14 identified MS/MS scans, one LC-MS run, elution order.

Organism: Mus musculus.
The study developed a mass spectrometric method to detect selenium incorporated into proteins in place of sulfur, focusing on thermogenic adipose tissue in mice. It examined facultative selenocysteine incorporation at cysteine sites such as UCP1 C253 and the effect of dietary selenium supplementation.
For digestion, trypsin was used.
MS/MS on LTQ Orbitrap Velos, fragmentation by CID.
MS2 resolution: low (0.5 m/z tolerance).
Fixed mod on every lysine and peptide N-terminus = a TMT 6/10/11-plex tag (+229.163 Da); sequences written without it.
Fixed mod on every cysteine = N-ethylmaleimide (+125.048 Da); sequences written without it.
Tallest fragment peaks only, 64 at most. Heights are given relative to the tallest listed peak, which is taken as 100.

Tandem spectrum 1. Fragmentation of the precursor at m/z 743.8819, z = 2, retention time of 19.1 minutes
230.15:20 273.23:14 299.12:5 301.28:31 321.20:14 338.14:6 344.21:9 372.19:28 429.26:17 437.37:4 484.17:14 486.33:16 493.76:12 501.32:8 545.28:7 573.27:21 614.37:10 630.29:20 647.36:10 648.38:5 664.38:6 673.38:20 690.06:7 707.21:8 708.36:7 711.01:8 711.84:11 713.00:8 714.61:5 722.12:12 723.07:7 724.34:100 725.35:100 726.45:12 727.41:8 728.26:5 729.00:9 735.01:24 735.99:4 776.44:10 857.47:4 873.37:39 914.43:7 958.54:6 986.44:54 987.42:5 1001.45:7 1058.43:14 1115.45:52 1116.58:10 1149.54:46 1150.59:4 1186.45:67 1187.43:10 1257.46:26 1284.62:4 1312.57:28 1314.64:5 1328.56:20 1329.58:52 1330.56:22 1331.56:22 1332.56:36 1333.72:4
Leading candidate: AAGGSGDQLYYR (prob. 99%)
Annotated peaks:
273.23,a1
301.28,b1
321.20,y2-NH3
338.14,y2
344.21,a2
372.19,b2
429.26,b3
484.17,y3-NH3
486.33,b4
545.28,a5
573.27,b5
614.37,y4
630.29,b6
724.34,y5-H2O
735.01,precursor-H2O++
857.47,y6
873.37,b8
914.43,y7
958.54,a9
986.44,b9
987.42,b9 isotope
1001.45,y8
1058.43,y9
1115.45,y10
1116.58,y10 isotope
1149.54,b10
1150.59,b10 isotope
1186.45,y11
1187.43,y11 isotope
1284.62,a11
1312.57,b11

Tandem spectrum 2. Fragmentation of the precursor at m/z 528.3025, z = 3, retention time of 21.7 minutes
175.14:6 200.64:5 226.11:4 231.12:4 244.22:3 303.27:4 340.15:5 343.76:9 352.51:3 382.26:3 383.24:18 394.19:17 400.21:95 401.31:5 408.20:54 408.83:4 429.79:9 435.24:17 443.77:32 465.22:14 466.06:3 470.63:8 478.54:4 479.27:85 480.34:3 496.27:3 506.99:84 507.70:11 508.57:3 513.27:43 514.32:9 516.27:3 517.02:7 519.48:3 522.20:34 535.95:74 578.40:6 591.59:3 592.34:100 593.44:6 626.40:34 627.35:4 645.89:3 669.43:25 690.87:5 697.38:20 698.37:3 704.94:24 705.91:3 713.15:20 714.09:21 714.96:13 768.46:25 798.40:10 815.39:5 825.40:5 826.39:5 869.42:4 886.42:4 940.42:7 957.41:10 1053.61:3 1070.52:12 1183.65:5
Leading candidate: REGGGEAALLPGAR (prob. 99%)
Annotated peaks:
175.14,y1
200.64,y4++
303.27,y3
343.76,b5++
382.26,y4-H2O
383.24,y4-NH3
400.21,y4
401.31,y4 isotope
408.20,b6++
443.77,b7++
479.27,b8++
496.27,y5-NH3
513.27,y5
514.32,y5 isotope
522.20,precursor-H2O+++
535.95,b9++
592.34,b10++
626.40,y6
627.35,y6 isotope
669.43,b12++
697.38,y7
698.37,y7 isotope
704.94,b13++
768.46,y8
798.40,b6-NH3
815.39,b6
869.42,b7-NH3
886.42,b7
940.42,b8-NH3
957.41,b8
1070.52,b9
1183.65,b10

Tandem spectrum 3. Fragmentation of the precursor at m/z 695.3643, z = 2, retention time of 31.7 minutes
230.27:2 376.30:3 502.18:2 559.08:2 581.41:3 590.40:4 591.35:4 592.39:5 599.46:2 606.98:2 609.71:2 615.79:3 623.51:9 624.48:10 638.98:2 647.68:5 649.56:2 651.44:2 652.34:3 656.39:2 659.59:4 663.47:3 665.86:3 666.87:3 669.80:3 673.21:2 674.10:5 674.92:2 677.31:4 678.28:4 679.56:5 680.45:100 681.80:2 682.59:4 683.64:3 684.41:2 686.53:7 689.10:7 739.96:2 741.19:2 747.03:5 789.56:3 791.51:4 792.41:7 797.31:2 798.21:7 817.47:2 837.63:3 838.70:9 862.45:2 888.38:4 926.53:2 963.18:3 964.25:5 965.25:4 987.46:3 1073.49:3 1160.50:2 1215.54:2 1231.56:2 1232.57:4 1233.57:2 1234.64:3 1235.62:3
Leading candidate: SFQGPAAVCR (prob. 90%)
Annotated peaks:
502.18,y3
592.39,b3
798.21,y7
817.47,b6
888.38,b7
987.46,b8
1073.49,y9
1215.54,b9

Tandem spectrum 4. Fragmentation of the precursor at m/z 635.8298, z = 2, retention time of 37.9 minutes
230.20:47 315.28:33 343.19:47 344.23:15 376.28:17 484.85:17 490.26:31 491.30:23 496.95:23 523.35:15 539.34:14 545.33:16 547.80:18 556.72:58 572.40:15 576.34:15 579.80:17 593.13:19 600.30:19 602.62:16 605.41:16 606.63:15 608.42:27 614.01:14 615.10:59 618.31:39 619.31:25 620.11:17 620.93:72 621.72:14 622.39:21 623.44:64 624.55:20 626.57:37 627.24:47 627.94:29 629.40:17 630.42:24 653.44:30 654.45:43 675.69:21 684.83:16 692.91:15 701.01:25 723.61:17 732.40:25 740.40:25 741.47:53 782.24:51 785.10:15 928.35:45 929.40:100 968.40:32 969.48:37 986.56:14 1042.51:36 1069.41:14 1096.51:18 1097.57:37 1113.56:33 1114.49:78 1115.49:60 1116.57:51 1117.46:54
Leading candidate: LFYSCQR (prob. 98%)
Annotated peaks:
315.28,a1
343.19,b1
490.26,b2
618.31,y4
626.57,precursor-H2O++
653.44,b3
740.40,b4
928.35,y6
968.40,b5
1096.51,b6

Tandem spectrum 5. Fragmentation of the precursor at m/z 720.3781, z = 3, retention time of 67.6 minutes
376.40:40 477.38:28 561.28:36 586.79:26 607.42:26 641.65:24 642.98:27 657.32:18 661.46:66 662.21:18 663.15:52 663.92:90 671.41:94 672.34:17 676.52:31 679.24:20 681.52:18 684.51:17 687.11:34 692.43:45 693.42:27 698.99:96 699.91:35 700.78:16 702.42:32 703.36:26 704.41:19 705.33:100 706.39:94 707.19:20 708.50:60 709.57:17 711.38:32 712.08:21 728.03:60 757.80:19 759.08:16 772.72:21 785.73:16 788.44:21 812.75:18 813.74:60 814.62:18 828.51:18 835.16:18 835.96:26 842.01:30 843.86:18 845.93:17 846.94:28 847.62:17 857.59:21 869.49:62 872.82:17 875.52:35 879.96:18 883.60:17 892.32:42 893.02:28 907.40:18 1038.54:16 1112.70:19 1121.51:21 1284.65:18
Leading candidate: IQESYGDVYGICTK (prob. 99%)
Annotated peaks:
376.40,y1
477.38,y2
561.28,b8++
642.98,b9++
671.41,b10++
705.33,y3
728.03,b11++
842.01,b12++
857.59,y5-H2O
875.52,y5
883.60,b13-H2O++
892.32,b13++
907.40,b6
1038.54,y6
1121.51,b8
1284.65,b9

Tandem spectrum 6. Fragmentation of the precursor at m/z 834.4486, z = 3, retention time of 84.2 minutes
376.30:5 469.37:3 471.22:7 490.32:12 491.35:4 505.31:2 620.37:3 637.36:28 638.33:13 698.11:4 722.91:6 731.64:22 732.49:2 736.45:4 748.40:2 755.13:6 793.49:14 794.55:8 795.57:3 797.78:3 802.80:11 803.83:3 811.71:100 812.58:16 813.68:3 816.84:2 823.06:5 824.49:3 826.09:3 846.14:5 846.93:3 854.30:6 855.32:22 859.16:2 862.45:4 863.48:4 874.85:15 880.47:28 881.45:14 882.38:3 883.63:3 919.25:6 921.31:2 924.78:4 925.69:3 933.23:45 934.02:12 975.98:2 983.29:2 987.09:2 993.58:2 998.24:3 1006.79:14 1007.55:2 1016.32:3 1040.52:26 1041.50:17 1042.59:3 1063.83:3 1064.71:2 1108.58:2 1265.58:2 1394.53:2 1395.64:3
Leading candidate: QLPNGDWPQENISGVFNK (prob. 99%)
Annotated peaks:
376.30,y1
471.22,b2
490.32,y2
491.35,y2 isotope
620.37,y3-NH3
637.36,y3
638.33,y3 isotope
731.64,y11++
736.45,y4
793.49,y5
794.55,y5 isotope
811.71,b12++
824.49,y12++
855.32,b13++
862.45,y6-H2O
880.47,y6
881.45,y6 isotope
933.23,b15++
993.58,y7
1006.79,b16++
1040.52,b7
1041.50,b7 isotope
1265.58,b9

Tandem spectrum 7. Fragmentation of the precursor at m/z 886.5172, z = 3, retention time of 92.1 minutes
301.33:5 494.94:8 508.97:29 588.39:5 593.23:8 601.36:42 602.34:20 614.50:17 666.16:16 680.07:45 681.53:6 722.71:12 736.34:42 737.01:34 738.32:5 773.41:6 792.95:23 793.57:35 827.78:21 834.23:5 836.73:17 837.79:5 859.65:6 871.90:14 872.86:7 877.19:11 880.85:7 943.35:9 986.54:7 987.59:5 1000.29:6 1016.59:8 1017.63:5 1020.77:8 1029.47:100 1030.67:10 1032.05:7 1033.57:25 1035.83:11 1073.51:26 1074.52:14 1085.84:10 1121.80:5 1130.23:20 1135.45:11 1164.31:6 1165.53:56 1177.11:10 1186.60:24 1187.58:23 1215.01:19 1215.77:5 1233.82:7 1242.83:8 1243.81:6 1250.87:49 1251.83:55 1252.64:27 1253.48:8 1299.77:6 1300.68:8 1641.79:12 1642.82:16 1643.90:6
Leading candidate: VAGMAKPNMIISVNGDLVTIR (prob. 99%)
Annotated peaks:
508.97,b6++
588.39,b4
601.36,y5
602.34,y5 isotope
614.50,b8++
680.07,b9++
736.34,b10++
773.41,y7
792.95,b11++
827.78,b12-H2O++ or b12-NH3++
836.73,b12++
877.19,b13-H2O++
943.35,b14++
986.54,y9
987.59,y9 isotope
1000.29,y16++
1016.59,b6
1017.63,b6 isotope
1029.47,b16++
1035.83,y17++
1073.51,y10
1074.52,y10 isotope
1085.84,b17++
1135.45,b18++
1165.53,y20++
1177.11,b19-NH3++ or b19-H2O++
1186.60,y11
1187.58,y11 isotope
1299.77,y12
1641.79,y15

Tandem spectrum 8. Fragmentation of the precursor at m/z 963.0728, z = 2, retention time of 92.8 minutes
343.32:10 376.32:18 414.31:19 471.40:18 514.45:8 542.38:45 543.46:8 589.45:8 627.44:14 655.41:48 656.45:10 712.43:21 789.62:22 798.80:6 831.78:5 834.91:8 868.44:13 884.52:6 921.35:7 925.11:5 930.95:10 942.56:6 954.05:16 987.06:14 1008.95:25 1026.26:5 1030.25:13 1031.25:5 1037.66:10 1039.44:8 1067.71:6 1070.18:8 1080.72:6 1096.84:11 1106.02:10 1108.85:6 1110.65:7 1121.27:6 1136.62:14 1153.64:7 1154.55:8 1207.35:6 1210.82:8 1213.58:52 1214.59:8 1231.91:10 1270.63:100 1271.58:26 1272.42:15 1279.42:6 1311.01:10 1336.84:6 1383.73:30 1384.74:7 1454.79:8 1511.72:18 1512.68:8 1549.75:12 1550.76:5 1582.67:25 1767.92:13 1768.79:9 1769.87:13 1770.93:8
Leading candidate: IAGAIGPCVSLNVK (prob. 99%)
Annotated peaks:
343.32,b1
376.32,y1
414.31,b2
471.40,b3
514.45,a4
542.38,b4
543.46,b4 isotope
589.45,y3
627.44,a5
655.41,b5
656.45,b5 isotope
712.43,b6
789.62,y5
954.05,precursor-H2O++
1037.66,b8
1136.62,b9
1213.58,y8
1214.59,y8 isotope
1270.63,y9
1271.58,y9 isotope
1336.84,b11
1383.73,y10
1384.74,y10 isotope
1454.79,y11
1511.72,y12
1512.68,y12 isotope
1549.75,b13
1550.76,b13 isotope
1582.67,y13

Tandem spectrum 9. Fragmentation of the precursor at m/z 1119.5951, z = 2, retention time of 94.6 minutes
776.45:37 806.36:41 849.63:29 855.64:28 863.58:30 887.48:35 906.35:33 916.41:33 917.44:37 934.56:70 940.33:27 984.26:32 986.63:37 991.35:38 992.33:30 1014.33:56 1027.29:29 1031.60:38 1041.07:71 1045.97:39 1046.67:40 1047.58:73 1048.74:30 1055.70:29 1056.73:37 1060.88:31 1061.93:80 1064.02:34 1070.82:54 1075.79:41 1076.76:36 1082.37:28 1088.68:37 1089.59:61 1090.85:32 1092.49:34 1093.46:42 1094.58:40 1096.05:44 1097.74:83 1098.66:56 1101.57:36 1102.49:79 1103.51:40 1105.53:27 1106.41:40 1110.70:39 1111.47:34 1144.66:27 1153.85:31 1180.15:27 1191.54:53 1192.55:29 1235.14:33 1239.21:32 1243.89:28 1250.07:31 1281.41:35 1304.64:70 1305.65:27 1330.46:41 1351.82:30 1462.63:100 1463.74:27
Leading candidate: AFNTISAWALQSGTLDASR (prob. 90%)
Annotated peaks:
776.45,b5
806.36,y8
863.58,b6
934.56,y9 or b7
1047.58,y10
1048.74,y10 isotope
1110.70,precursor-H2O++
1191.54,b9
1192.55,b9 isotope
1304.64,y12
1305.65,y12 isotope
1462.63,y14
1463.74,y14 isotope

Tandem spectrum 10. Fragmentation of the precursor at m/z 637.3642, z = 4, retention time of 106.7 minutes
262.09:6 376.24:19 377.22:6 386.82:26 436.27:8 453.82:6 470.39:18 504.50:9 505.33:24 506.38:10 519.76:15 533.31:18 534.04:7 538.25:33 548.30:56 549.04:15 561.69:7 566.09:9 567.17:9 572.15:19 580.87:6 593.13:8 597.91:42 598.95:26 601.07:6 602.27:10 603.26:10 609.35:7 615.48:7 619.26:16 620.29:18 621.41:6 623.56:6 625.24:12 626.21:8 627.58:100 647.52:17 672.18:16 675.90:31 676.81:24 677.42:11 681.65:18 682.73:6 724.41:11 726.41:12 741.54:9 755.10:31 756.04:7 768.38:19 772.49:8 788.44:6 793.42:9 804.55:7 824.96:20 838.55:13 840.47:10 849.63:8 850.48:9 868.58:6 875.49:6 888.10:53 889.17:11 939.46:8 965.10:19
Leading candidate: CVPSVVVGVVGMGHVPGIEK (prob. 99%)
Annotated peaks:
376.24,y1
377.22,y1 isotope
386.82,y5++
436.27,y6++
505.33,y2
506.38,y2 isotope
533.31,y8++
548.30,b8++
597.91,b9++
627.58,y10++
647.52,b10++
675.90,b11++
726.41,y12++
741.54,b12++ or b4
755.10,y13++
772.49,y5
804.55,y14++
838.55,b14++
840.47,b5
888.10,b15++
939.46,b6
965.10,b17++

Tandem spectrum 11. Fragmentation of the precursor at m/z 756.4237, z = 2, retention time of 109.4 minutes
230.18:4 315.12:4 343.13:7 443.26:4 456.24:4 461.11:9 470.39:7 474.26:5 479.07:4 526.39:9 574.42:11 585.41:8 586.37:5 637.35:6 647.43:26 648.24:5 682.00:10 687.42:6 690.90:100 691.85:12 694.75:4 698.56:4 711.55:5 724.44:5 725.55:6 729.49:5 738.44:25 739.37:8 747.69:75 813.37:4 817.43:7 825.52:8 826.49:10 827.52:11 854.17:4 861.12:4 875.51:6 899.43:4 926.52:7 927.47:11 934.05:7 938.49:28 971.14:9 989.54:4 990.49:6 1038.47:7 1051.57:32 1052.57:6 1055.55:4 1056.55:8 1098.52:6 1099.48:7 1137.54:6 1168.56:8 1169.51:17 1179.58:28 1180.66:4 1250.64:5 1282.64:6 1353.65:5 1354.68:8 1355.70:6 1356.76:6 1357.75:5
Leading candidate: MIYSTLLQNSI (prob. 98%)
Annotated peaks:
315.12,y3-H2O
443.26,y4-H2O
456.24,b2-H2O
461.11,y4
474.26,b2
574.42,y5
637.35,b3
687.42,y6
724.44,b4
747.69,precursor-H2O++
825.52,b5
875.51,y8
938.49,b6
1038.47,y9
1051.57,b7
1052.57,b7 isotope
1179.58,b8
1180.66,b8 isotope

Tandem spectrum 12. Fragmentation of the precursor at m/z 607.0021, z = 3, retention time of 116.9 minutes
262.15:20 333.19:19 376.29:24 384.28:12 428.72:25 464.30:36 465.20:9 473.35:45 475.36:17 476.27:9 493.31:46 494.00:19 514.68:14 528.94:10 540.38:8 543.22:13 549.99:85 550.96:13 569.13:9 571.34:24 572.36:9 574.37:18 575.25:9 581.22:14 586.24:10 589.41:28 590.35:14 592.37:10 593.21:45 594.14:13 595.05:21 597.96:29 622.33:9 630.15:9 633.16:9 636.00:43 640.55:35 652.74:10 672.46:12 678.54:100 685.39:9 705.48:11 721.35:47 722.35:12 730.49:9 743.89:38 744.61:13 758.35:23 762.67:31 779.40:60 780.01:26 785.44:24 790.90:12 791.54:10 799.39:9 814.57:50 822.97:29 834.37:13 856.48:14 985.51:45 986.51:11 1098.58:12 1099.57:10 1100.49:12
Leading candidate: LDLTLAELQEMASR (prob. 99%)
Annotated peaks:
262.15,y2
333.19,y3
464.30,y4
465.20,y4 isotope
493.31,b7++
549.99,b8++
571.34,b3
572.36,b3 isotope
574.37,y10++
593.21,y5
594.14,y5 isotope
672.46,b4 or y12-H2O++
678.54,b10++
721.35,y6
722.35,y6 isotope
743.89,b11++
779.40,b12++
785.44,b5
822.97,b13++
834.37,y7
856.48,b6
985.51,b7
986.51,b7 isotope
1098.58,b8
1099.57,b8 isotope

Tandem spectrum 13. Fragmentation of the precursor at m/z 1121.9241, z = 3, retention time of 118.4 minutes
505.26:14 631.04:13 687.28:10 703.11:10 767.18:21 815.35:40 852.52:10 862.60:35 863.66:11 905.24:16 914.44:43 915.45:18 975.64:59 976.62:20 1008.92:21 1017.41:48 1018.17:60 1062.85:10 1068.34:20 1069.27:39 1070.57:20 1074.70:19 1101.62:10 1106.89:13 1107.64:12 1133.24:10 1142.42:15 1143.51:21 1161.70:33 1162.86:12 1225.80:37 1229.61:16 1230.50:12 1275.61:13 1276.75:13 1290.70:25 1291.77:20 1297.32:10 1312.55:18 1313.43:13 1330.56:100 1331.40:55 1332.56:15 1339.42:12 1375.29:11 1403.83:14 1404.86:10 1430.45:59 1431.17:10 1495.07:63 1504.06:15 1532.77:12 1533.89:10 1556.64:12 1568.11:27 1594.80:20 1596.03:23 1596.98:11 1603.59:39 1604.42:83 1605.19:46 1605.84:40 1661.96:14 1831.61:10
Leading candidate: GTCAQVCSTPQFEELESVLKEK (prob. 99%)
Annotated peaks:
505.26,y2
687.28,b4
767.18,y9++
815.35,b5
862.60,y3
863.66,y3 isotope
905.24,y11++
914.44,b6
915.45,b6 isotope
975.64,y4
976.62,y4 isotope
1017.41,y13++
1068.34,y14++
1074.70,y5
1142.42,b7
1161.70,y6
1162.86,y6 isotope
1225.80,y16++
1229.61,b8
1230.50,b8 isotope
1275.61,y17++
1290.70,y7
1291.77,y7 isotope
1312.55,b9-H2O
1313.43,b9-H2O isotope
1330.56,b9
1331.40,b9 isotope
1339.42,y18++
1403.83,y8
1404.86,y8 isotope
1430.45,b20++
1495.07,b21++
1532.77,y9
1533.89,y9 isotope
1661.96,y10

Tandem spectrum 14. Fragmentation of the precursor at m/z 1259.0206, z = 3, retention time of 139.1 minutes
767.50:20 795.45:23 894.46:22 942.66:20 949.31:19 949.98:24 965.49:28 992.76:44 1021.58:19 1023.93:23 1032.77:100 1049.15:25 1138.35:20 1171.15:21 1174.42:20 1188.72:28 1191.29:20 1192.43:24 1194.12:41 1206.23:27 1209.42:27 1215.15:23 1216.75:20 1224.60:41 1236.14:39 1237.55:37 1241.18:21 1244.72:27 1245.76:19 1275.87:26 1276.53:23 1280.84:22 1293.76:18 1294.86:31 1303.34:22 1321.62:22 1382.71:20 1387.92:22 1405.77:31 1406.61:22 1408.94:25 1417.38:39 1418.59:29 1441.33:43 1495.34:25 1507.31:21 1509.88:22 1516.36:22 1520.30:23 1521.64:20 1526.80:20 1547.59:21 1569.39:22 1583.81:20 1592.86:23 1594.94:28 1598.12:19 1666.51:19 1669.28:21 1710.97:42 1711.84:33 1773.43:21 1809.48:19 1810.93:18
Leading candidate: DVFGFVAGSDQLNVISCQGLSQGRPGISLVK (prob. 90%)
Annotated peaks:
795.45,b5
894.46,b6
942.66,y7
949.31,y15++
965.49,b7
992.76,y16++
1049.15,y17++
1194.12,b20-H2O++
1224.60,b10
1237.55,b21-H2O++
1276.53,y21++
1405.77,y24++
1417.38,b24++
1441.33,y25++
1592.86,y28++
1666.51,y29++